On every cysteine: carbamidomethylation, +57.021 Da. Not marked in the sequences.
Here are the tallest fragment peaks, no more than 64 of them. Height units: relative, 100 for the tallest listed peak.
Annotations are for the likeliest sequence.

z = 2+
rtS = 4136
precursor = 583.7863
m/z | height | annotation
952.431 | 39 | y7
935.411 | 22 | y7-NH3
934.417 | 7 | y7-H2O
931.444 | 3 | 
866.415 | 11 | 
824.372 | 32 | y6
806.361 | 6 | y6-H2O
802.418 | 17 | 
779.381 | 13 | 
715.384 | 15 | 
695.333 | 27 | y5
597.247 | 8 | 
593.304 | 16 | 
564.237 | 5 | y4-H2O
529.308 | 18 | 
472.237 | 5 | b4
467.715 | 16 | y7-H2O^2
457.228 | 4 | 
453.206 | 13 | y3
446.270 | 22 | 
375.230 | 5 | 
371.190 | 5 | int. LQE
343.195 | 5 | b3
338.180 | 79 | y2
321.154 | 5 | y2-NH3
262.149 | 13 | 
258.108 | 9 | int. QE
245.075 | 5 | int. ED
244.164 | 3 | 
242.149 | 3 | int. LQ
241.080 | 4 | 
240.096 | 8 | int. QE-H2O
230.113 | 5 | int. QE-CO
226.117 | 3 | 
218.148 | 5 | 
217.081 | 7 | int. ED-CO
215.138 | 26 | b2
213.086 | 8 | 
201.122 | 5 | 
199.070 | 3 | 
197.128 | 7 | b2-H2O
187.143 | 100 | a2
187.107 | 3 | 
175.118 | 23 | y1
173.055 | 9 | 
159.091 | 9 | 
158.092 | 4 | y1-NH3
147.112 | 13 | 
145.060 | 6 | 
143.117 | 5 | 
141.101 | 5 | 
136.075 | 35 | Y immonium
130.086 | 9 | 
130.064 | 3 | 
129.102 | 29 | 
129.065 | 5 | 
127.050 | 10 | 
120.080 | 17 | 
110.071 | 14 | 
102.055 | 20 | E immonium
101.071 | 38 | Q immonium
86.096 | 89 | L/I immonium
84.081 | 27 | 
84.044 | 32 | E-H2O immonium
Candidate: TLQEIEDYR - 99%
Molecular formula: C50H79N13O19
Calculated mass: 1165.5615 Da
Precursor error: -3.0 ppm
Intensity explained: 66%
Bonds covered: 6 of 8
Source protein: SCFD1 (MEDL_16854, A0A8S3R009)
Protein positions: 545-553
Organism: Mytilus edulis

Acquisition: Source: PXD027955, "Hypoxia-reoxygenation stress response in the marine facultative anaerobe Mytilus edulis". The sample derives from Mytilus edulis. Conditions of this sample: material: digestive gland mitochondria; extract: phosphoprotein enrichment; treatment: normoxic control. Protease for the digest: trypsin. Data were collected on Q Exactive.